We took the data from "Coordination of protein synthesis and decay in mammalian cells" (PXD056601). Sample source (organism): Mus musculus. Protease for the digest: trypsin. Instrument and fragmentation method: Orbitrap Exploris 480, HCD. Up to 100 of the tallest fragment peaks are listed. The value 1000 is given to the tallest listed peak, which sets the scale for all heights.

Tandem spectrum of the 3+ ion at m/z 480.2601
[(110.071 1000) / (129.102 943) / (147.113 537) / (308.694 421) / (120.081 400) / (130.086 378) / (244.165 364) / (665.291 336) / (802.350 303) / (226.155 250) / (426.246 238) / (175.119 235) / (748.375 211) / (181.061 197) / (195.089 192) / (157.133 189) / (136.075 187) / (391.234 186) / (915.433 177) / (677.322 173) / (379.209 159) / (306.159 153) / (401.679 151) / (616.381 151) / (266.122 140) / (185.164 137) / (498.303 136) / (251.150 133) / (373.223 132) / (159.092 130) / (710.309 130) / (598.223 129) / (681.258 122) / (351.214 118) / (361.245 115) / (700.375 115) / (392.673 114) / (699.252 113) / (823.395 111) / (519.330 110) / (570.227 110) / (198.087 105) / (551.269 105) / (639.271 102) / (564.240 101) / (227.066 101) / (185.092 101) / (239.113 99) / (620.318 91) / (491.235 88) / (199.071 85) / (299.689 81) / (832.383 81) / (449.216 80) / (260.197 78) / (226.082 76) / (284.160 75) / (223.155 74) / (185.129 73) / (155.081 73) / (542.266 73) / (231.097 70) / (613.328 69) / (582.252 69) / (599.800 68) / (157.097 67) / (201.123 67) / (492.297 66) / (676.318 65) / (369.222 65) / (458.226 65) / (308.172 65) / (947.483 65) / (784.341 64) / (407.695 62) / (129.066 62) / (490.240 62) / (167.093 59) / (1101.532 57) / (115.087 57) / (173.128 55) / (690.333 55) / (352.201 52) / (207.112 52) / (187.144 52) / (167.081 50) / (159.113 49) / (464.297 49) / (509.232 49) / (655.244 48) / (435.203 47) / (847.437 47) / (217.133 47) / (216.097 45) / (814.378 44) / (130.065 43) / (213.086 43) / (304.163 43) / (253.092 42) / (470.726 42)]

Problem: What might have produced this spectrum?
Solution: LAGHLSEDPKFPK
Assignment confidence: confident, 99%

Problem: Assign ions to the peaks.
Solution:
imm. H: 110.071
y1-H2O: 129.102
y1: 147.113
y5^2: 308.694
imm. F: 120.081
y1-NH3: 130.086
y2: 244.165
y2-H2O: 226.155
a2: 157.133
y3: 391.234
b4: 379.209
y5: 616.381
y3-H2O: 373.223
a4: 351.214
b8: 823.395
y4: 519.330
b2: 185.129
b5: 492.297
int(GHL): 308.172
y8: 947.483
a5: 464.297
Probable co-eluting peptide: QDPSVLHTEEMR/3 at m/z 481.23, with y1 175.119, y2 306.159, y3 435.203, y4 564.240, y5 665.291, y6 802.350, y7 915.433, y9 1101.532